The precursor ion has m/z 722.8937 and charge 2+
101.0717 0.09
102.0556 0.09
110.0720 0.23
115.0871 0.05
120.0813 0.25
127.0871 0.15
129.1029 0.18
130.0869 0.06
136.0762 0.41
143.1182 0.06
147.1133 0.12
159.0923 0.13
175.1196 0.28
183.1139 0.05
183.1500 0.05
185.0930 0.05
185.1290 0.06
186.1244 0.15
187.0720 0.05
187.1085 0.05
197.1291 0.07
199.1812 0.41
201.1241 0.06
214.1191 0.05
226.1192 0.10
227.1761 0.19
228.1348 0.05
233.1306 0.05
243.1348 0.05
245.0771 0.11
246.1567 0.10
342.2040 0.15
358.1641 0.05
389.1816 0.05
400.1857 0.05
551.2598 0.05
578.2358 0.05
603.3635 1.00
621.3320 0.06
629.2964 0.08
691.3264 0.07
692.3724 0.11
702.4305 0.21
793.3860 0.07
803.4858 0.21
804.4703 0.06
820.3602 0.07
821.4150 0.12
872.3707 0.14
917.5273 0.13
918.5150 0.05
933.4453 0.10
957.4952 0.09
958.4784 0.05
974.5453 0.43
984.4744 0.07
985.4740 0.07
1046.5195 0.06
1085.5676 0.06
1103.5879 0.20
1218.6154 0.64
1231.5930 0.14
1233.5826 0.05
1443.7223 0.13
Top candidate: LLDEGNTVPFIAR
Assignment confidence: 0.99
Modifications: none
Chemical formula: C65H105N17O20
Calculated mass: 1443.7722 Da
Error: +0.5 ppm
Matched intensity: 55%
Precursor neutral mass: 1443.773 Da
Ion assignments: 102.06 (imm(E)), 120.08 (imm(F)), 175.12 (y1), 183.11 (internal-TV-H2O), 185.13 (internal-IA), 187.07 (internal-EG), 197.13 (internal-VP), 199.18 (a2), 201.12 (internal-TV), 227.18 (b2), 245.08 (internal-DE), 246.16 (y2), 342.20 (b3), 358.16 (internal-LDE), 603.36 (y5), 702.43 (y6), 803.49 (y7), 917.53 (y8), 974.55 (y9), 1085.57 (y10-H2O), 1103.59 (y10), 1218.62 (y11)

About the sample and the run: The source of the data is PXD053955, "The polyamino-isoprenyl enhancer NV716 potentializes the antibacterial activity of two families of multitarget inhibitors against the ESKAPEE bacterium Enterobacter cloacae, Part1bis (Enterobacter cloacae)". This sample is of Enterobacter cloacae origin. Experimental condition: strain: ATCC 23355; material: cell lysate; extract: streptavidin enrichment of click-labelled proteins. The digestion used trypsin. MS used: Q Exactive Plus. Fragment m/z values are singly charged equivalents where a charge could be assigned, and as recorded otherwise.